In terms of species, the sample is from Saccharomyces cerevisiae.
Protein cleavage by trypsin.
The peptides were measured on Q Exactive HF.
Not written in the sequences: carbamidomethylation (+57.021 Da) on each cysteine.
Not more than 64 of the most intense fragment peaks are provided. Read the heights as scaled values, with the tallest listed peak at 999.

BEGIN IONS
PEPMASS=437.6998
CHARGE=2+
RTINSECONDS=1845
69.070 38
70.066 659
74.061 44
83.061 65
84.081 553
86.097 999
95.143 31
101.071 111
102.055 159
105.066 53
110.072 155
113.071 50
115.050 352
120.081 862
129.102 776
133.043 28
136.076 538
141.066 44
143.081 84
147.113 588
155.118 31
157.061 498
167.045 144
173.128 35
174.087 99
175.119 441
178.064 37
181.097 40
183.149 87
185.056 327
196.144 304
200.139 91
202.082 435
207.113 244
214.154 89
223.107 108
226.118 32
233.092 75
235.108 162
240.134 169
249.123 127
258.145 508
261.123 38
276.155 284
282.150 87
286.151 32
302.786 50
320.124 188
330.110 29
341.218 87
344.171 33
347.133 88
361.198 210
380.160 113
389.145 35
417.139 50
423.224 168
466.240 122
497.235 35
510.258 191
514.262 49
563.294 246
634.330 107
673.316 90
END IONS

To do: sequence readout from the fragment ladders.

With m/z 437.6998 and charge 2+, the precursor has a neutral mass of 873.385 Da.

Stepping through the y ions from the C-terminus, beginning from water plus a proton (19.018):
y1 147.113: +128.095 = K
y2 276.155: +129.042 = E
y3 423.224: +147.069 = F
y4 510.258: +87.034 = S
y5 673.316: +163.058 = Y
Spacing between the final y ion and MH+: 201.08 = maybe N + S; order not shown

Combined: (201.08 Da)YSFEK. These steps give only the mass of each gap.

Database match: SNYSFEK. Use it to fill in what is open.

SN accounts for the 201.08 gap (calc. 201.075).
The peptide's calculated mass is 873.387 Da.

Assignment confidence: 98%
Explained peaks: imm K-NH3 (84.081), imm E (102.055), imm F (120.081), y1-H2O (129.102), imm Y (136.076), y1 (147.113), a2 (174.087), b2-NH3 (185.056), b2 (202.082), y2-H2O (258.145), y2 (276.155), b3-H2O (347.133), y3 (423.224), y4 (510.258), y5 (673.316)